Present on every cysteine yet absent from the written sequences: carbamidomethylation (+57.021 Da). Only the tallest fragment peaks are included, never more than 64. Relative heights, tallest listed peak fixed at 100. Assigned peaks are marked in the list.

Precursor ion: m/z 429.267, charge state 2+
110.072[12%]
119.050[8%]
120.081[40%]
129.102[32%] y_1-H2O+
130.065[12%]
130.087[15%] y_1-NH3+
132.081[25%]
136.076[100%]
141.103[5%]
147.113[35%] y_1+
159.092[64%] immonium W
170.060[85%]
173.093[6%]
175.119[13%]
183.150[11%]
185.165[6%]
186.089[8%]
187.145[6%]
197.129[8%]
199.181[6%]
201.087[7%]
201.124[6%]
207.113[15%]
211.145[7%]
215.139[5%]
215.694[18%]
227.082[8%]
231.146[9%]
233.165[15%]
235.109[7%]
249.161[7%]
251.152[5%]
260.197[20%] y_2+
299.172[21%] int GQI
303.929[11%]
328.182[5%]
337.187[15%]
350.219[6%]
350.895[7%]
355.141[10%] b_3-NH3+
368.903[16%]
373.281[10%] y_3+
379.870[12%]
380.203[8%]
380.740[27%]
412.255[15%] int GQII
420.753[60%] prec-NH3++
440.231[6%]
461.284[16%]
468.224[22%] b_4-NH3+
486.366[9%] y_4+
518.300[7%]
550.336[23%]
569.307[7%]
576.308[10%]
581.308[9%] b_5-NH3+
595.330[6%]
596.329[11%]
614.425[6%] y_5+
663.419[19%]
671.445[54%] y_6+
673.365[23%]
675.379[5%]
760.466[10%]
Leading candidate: WGQIILK 0.99
Mods: none
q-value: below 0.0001
Protein: Aminopeptidase B (Rnpep, Q8VCT3)
Protein's organism: Mus musculus
Neutral mass: 856.519 Da
Residues the ladder does not order: none

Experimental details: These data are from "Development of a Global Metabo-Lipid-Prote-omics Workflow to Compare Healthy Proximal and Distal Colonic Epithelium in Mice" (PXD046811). The sample material stems from Mus musculus. Experimental condition: genotype: wild type; health: healthy. The protease here was trypsin. Fragmentation: HCD; instrument: Q Exactive HF-X.